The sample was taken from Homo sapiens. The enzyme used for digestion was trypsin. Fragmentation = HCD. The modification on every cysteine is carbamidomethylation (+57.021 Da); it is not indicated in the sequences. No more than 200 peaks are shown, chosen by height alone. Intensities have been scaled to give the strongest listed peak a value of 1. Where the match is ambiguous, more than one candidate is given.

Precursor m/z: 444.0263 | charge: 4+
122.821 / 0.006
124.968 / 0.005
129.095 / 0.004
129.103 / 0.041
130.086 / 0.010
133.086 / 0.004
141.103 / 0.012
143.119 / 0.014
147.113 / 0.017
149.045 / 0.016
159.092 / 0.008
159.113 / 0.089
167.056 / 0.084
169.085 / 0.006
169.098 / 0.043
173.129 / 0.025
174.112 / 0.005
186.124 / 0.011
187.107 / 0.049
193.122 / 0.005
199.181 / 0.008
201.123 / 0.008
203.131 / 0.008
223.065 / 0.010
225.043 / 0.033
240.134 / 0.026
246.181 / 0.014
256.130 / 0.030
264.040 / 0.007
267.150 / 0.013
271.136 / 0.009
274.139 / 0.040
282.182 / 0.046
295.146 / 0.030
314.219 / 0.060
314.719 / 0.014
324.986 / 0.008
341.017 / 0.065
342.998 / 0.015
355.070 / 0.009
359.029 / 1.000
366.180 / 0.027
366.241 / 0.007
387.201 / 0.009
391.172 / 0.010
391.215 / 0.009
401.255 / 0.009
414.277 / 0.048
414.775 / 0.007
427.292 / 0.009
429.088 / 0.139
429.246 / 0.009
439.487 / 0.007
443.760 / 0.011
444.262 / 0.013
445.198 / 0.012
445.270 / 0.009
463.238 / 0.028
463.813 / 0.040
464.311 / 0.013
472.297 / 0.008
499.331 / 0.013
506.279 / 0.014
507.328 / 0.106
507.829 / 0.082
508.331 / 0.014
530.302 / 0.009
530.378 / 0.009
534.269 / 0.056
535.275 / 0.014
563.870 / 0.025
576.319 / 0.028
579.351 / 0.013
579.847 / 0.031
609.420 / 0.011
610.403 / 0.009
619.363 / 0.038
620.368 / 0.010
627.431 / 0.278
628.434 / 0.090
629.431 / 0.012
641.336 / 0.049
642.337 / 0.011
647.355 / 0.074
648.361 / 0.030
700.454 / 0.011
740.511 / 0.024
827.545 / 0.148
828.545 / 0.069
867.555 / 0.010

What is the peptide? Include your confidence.
FFAPALISVSLPVRKK [near certain, 99%]

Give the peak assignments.
129.103 -> y1-H2O+, 130.086 -> y1-NH3+, 147.113 -> y1+, 240.134 -> int(APA), 256.130 -> int(SVS-H2O), 267.150 -> a2+, 274.139 -> int(SVS), 282.182 -> int(PAL), 295.146 -> b2+, 314.219 -> y5++, 314.719 -> y5++ isotope, 366.180 -> b3+, 387.201 -> int(FAPA), 414.277 -> y7++, 414.775 -> y7++ isotope, 463.238 -> b4+, 463.813 -> y8++, 464.311 -> y8++ isotope, 506.279 -> a5+, 507.328 -> y9++, 507.829 -> y9++ isotope, 508.331 -> y9++ 2nd isotope, 530.378 -> y4+, 534.269 -> b5+, 535.275 -> b5+ isotope, 563.870 -> y10++, 610.403 -> y5-NH3+, 619.363 -> a6+, 620.368 -> a6+ isotope, 627.431 -> y5+, 628.434 -> y5+ isotope, 629.431 -> y5+ 2nd isotope, 647.355 -> b6+, 648.361 -> b6+ isotope, 740.511 -> y6+, 827.545 -> y7+, 828.545 -> y7+ isotope

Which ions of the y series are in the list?
y1, y4, y5, y6, y7, y8, y9 and y10.

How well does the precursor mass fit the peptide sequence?
Error in ppm: +2.7 (calculated m/z 444.0251).